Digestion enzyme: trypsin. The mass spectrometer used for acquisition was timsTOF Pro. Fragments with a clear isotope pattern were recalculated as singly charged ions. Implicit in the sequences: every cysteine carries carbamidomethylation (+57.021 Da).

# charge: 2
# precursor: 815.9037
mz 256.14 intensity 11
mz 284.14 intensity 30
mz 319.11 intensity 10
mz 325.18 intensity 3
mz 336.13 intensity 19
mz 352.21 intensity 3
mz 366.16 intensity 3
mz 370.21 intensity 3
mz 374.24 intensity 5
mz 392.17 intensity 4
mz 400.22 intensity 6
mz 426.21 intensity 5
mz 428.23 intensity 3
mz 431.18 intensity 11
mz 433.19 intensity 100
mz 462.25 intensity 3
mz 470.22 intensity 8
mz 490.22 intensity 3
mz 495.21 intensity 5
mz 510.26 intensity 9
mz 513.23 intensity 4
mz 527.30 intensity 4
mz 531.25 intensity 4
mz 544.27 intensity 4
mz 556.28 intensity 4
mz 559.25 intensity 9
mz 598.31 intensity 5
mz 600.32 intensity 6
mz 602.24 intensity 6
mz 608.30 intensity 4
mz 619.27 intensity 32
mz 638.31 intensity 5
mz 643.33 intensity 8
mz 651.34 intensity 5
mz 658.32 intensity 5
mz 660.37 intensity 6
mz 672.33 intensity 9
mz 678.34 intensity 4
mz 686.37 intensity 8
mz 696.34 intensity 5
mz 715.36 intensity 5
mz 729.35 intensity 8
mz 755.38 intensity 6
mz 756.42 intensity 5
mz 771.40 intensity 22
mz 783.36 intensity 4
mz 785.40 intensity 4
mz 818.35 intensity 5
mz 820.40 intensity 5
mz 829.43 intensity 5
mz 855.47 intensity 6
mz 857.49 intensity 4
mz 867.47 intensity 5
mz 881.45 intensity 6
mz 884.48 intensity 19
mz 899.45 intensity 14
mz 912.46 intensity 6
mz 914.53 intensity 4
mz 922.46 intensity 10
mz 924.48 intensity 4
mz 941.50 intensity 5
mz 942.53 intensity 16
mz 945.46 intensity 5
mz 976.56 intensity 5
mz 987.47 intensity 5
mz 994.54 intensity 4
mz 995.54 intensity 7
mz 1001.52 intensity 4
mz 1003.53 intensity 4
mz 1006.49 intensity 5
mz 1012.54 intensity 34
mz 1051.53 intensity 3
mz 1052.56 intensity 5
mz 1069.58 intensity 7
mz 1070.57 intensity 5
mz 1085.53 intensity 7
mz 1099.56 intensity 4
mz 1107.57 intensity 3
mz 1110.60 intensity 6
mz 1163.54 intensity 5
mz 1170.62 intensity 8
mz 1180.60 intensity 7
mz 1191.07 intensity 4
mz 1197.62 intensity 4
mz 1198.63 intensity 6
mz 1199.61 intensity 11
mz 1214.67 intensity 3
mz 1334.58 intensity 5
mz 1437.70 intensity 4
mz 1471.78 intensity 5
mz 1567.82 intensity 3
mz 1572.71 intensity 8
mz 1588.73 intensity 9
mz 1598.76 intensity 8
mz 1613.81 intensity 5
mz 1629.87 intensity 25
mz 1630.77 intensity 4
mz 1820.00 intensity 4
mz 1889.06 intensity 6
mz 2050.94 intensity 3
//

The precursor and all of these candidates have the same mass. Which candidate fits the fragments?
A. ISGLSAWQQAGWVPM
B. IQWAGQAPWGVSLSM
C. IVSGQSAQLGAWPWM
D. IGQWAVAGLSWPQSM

C, i.e. IVSGQSAQLGAWPWM. Match counts for b and y ions: 2 for A, 3 for B, 9 for C and 1 for D.

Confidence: 0.99
Assigned peaks: 336.13 (y2 +WM), 433.19 (y3 +P), 619.27 (y4 +W), 643.33 (b7), 771.40 (b8 +Q), 884.48 (b9 +L), 941.50 (b10 +G), 1012.54 (b11 +A), 1198.63 (b12 +W), 924.48 (b10-17), 994.54 (b11-18), 1180.60 (b12-18), 1170.62 (a12), 370.21 (int AQLG), 400.22 (int SAQL), 428.23 (int LGAW), 470.22 (int WPW)